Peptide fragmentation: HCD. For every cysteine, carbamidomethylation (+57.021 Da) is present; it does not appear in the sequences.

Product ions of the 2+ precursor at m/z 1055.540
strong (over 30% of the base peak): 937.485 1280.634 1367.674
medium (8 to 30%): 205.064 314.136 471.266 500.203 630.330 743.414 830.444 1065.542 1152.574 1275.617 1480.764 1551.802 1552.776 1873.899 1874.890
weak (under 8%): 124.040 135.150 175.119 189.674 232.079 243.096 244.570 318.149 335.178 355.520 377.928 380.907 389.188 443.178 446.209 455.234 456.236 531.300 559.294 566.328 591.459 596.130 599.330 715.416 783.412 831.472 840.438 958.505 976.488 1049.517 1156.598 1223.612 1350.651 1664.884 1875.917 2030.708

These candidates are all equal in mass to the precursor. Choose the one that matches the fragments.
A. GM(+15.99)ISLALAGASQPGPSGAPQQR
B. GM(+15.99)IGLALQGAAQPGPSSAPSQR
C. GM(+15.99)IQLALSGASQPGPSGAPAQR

C, namely GM(+15.99)IQLALSGASQPGPSGAPAQR. Match counts for b and y ions: 8 for A, 6 for B and 22 for C.

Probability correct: 99%
Matched peaks: 175.119 [y1], 205.064 [b2], 318.149 [b3], 389.188 [int(M(+15.99)IQ)], 446.209 [b4], 471.266 [y4], 531.300 [a5], 559.294 [b5], 566.328 [b6-CH4SO], 599.330 [y6], 630.330 [b6], 715.416 [a7], 743.414 [b7], 783.412 [y8], 830.444 [b8], 840.438 [y9], 937.485 [y10], 958.505 [b10], 1065.542 [y11], 1152.574 [y12], 1223.612 [y13], 1280.634 [y14], 1350.651 [y15-NH3], 1367.674 [y15], 1480.764 [y16], 1551.802 [y17], 1664.884 [y18]